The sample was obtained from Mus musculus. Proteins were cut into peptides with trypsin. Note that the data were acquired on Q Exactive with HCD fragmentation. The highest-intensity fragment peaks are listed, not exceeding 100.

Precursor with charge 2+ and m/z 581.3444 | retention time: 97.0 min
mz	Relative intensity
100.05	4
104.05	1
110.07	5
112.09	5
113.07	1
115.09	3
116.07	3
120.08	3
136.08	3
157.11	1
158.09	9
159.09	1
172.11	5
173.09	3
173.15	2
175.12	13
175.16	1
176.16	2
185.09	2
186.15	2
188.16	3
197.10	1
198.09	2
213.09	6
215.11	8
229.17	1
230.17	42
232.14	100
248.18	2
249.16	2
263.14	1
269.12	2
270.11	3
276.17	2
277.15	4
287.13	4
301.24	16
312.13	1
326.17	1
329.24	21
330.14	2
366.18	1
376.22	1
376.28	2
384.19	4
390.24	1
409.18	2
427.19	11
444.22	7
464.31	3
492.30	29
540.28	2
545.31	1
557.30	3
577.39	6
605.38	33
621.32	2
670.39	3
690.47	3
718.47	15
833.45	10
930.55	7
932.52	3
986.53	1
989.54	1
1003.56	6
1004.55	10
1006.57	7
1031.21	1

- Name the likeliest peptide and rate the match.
  (tmt)-VYLLPDGR
Certainty: 0.99

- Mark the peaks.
  175.12 y1
232.14 y2
444.22 y4
557.30 y5
670.39 y6
833.45 y7
329.24 b1
492.30 b2
605.38 b3
718.47 b4
930.55 b6
157.11 y1-H2O
158.09 y1-NH3
215.11 y2-NH3
330.14 y3-NH3
427.19 y4-NH3
540.28 y5-NH3
301.24 a1
464.31 a2
577.39 a3
690.47 a4
185.09 internal-PD-CO
213.09 internal-PD
249.16 internal-YL-CO
270.11 internal-PDG
277.15 internal-YL
326.17 internal-LPD
390.24 internal-YLL
112.09 R-NH3 immonium
136.08 Y immonium
230.17 tag ion

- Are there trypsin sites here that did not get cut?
  Missed cleavages: none.

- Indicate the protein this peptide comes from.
  Myotubularin-related protein 5 (Sbf1, Q6ZPE2), residues 902 to 909.

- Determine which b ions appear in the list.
  b1, b2, b3, b4 and b6.